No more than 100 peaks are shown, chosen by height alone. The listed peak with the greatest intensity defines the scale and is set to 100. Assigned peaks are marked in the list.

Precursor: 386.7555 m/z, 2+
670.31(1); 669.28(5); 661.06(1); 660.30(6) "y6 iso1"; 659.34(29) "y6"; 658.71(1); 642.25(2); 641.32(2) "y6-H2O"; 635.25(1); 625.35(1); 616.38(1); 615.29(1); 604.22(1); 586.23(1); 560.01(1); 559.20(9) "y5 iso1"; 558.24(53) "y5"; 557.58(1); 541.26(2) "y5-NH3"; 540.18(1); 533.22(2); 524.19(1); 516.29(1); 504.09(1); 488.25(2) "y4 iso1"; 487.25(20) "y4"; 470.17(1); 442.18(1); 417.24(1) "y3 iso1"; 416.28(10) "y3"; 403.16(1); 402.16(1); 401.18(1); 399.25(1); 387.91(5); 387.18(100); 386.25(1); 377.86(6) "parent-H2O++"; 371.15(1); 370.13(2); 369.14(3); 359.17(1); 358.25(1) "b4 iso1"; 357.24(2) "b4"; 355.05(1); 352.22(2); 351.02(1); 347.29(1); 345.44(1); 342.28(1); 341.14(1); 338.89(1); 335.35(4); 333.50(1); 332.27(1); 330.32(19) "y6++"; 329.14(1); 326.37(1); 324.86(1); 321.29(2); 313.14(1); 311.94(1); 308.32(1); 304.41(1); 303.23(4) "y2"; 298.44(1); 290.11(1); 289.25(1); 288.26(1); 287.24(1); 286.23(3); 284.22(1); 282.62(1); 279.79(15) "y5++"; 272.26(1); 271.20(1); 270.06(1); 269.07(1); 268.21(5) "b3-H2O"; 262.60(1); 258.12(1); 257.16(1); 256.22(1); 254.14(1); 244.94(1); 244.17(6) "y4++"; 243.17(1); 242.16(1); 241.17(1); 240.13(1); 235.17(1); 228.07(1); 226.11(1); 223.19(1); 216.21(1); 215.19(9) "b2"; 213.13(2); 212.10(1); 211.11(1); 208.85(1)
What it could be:
- LTAAIKR - 0.99
Calculated monoisotopic mass: 771.4967 Da
Precursor error: -0.3 ppm
Cleavages seen: 5 of 6
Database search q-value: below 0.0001
Protein match: Small ribosomal subunit protein bS18 (rpsR, P21475)
Protein positions: 60-66
Taxon: Bacillus subtilis
Precursor neutral mass: 771.496 Da
Order not shown by the fragments: K6-R7

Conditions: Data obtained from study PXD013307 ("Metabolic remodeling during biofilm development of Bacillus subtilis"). The analysed material came from Bacillus subtilis subsp. subtilis NCIB 3610 = ATCC 6051 = DSM 10. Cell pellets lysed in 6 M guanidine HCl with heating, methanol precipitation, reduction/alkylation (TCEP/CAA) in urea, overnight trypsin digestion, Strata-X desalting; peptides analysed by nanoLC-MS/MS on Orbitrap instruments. The sample: strain: NCIB 3610; material: pellicle biofilm cells; time: 28 h. The peptides come from proteins digested with trypsin. Fragmentation: HCD. Low-resolution MS/MS; allow 0.5 m/z on fragment masses.